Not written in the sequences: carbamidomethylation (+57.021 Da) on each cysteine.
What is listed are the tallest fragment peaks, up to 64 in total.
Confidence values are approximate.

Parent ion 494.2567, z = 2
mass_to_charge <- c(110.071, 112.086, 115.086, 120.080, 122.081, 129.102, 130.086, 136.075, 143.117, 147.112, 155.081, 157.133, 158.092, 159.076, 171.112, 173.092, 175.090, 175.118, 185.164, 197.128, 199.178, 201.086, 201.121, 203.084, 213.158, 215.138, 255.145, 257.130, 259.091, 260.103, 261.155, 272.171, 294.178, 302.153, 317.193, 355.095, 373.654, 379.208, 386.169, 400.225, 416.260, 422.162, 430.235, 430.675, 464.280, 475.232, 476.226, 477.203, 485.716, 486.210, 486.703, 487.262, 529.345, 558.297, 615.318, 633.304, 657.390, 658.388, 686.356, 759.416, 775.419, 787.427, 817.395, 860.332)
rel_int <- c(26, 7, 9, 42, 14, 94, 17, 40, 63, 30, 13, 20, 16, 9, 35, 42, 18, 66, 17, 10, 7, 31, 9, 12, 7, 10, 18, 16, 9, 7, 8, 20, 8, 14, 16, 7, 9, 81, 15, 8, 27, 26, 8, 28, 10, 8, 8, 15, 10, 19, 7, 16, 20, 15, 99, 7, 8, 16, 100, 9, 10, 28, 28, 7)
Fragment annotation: 175.118 = y1 +R | 272.171 = y2 +P | 400.225 = y3 +Q | 487.262 = y4 +S | 558.297 = y5 +A | 615.318 = y6 +G | 686.356 = y7 +A | 817.395 = y8 +M | 171.112 = b2 +GL | 302.153 = b3 +M | 158.092 = y1-NH3 | 255.145 = y2-NH3 | 143.117 = a2 | 260.103 = internal MAG | 112.086 = Imm-R-NH3
Candidates, best first:
1. GLMAGASQPR (confidence 0.99)
Mods: none | Elemental formula: C40H70N14O13S | Intensity explained: 36% | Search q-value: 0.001 | Order not shown by the fragments: G1-L2

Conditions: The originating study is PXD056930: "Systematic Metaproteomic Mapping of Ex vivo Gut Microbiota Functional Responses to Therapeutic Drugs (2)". The sample: organism: human gut metagenome; material: feces (ex vivo cultured gut microbiota). The proteins had been digested by trypsin. Fragment spectra were generated by HCD and measured on Orbitrap Exploris 480.